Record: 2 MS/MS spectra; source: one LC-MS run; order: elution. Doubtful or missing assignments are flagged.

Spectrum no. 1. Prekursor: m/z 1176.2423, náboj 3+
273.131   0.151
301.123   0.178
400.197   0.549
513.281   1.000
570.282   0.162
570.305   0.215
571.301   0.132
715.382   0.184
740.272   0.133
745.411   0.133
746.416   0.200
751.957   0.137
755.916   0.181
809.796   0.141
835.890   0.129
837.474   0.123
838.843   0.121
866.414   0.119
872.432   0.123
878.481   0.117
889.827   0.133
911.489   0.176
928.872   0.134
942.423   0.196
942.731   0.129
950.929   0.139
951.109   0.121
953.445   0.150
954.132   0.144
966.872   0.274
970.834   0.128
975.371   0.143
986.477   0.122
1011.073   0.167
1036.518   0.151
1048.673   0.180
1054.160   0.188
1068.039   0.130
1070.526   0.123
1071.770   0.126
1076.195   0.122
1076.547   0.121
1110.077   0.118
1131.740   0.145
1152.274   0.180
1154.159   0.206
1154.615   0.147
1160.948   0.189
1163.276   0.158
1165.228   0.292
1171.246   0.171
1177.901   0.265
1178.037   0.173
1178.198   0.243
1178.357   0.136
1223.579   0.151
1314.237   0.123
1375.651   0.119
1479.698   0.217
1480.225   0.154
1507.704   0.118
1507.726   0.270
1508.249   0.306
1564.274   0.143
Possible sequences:
- [Carbamidomethyl]-GWVLGPNNYYSFASQQQKPEDTTIPSTELAK | possible, 40%
Identified fragments:
273.131   0.151 "a2"
301.123   0.178 "?"
400.197   0.549 "b3"
513.281   1.000 "b4"
570.282   0.162 "?"
570.305   0.215 "b5"
571.301   0.132 "?"
715.382   0.184 "?"
740.272   0.133 "?"
745.411   0.133 "y7"
746.416   0.200 "?"
751.957   0.137 "?"
755.916   0.181 "?"
809.796   0.141 "?"
835.890   0.129 "?"
837.474   0.123 "?"
838.843   0.121 "?"
866.414   0.119 "?"
872.432   0.123 "?"
878.481   0.117 "?"
889.827   0.133 "?"
911.489   0.176 "?"
928.872   0.134 "?"
942.423   0.196 "?"
942.731   0.129 "?"
950.929   0.139 "?"
951.109   0.121 "?"
953.445   0.150 "?"
954.132   0.144 "?"
966.872   0.274 "?"
970.834   0.128 "?"
975.371   0.143 "?"
986.477   0.122 "?"
1011.073   0.167 "?"
1036.518   0.151 "y19²⁺"
1048.673   0.180 "?"
1054.160   0.188 "?"
1068.039   0.130 "?"
1070.526   0.123 "?"
1071.770   0.126 "?"
1076.195   0.122 "?"
1076.547   0.121 "?"
1110.077   0.118 "y20²⁺"
1131.740   0.145 "?"
1152.274   0.180 "?"
1154.159   0.206 "?"
1154.615   0.147 "?"
1160.948   0.189 "?"
1163.276   0.158 "?"
1165.228   0.292 "?"
1171.246   0.171 "?"
1177.901   0.265 "?"
1178.037   0.173 "?"
1178.198   0.243 "?"
1178.357   0.136 "?"
1223.579   0.151 "?"
1314.237   0.123 "?"
1375.651   0.119 "?"
1479.698   0.217 "?"
1480.225   0.154 "?"
1507.704   0.118 "?"
1507.726   0.270 "y27²⁺"
1508.249   0.306 "?"
1564.274   0.143 "y28²⁺"

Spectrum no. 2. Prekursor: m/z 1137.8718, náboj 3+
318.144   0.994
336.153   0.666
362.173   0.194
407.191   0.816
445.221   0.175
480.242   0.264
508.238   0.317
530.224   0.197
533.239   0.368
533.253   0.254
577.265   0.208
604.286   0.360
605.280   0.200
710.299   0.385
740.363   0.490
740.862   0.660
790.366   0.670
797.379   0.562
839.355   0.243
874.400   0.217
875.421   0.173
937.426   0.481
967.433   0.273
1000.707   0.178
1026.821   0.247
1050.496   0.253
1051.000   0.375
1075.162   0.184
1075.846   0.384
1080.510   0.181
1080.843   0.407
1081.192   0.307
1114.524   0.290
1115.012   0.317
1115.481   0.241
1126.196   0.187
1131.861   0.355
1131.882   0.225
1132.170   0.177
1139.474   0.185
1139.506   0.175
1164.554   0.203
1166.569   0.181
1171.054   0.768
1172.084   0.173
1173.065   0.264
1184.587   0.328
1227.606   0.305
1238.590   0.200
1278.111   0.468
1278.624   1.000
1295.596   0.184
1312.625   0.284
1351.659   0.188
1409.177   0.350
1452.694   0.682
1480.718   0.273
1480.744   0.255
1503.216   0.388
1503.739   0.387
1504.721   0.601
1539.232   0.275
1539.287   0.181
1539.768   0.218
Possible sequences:
- ATYATSDFTLLELNNAANPAFNLFWAGWDR with a sodium ion in place of a proton (+21.982 Da) (unlocalised) | probable, 90%
Identified fragments:
318.144   0.994 "b3-H2O"
336.153   0.666 "b3"
362.173   0.194 "?"
407.191   0.816 "b4"
445.221   0.175 "?"
480.242   0.264 "a5"
508.238   0.317 "b5"
530.224   0.197 "?"
533.239   0.368 "?"
533.253   0.254 "y4"
577.265   0.208 "b6-H2O"
604.286   0.360 "y5"
605.280   0.200 "?"
710.299   0.385 "b7"
740.363   0.490 "y12²⁺"
740.862   0.660 "y12²⁺ 13C"
790.366   0.670 "y6"
797.379   0.562 "y13²⁺"
839.355   0.243 "b8-H2O"
874.400   0.217 "?"
875.421   0.173 "?"
937.426   0.481 "y7"
967.433   0.273 "?"
1000.707   0.178 "?"
1026.821   0.247 "?"
1050.496   0.253 "y8"
1051.000   0.375 "?"
1075.162   0.184 "?"
1075.846   0.384 "?"
1080.510   0.181 "y28³⁺"
1080.843   0.407 "y28³⁺ 13C"
1081.192   0.307 "?"
1114.524   0.290 "y19²⁺"
1115.012   0.317 "?"
1115.481   0.241 "?"
1126.196   0.187 "?"
1131.861   0.355 "parent-H2O³⁺"
1131.882   0.225 "?"
1132.170   0.177 "?"
1139.474   0.185 "?"
1139.506   0.175 "?"
1164.554   0.203 "y9"
1166.569   0.181 "b11-H2O"
1171.054   0.768 "y20²⁺"
1172.084   0.173 "?"
1173.065   0.264 "?"
1184.587   0.328 "b11"
1227.606   0.305 "y21²⁺"
1238.590   0.200 "?"
1278.111   0.468 "y22²⁺"
1278.624   1.000 "y22²⁺ 13C"
1295.596   0.184 "?"
1312.625   0.284 "?"
1351.659   0.188 "y23²⁺"
1409.177   0.350 "y24²⁺"
1452.694   0.682 "y25²⁺"
1480.718   0.273 "?"
1480.744   0.255 "?"
1503.216   0.388 "y26²⁺"
1503.739   0.387 "?"
1504.721   0.601 "?"
1539.232   0.275 "?"
1539.287   0.181 "?"
1539.768   0.218 "?"

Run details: Organism of origin: Homo sapiens. Sample conditions: strain: FreeStyle 293-F; material: cells; treatment: GIP (1-42); dose: 1 µM; time: 10 min. The peptides come from proteins digested with trypsin.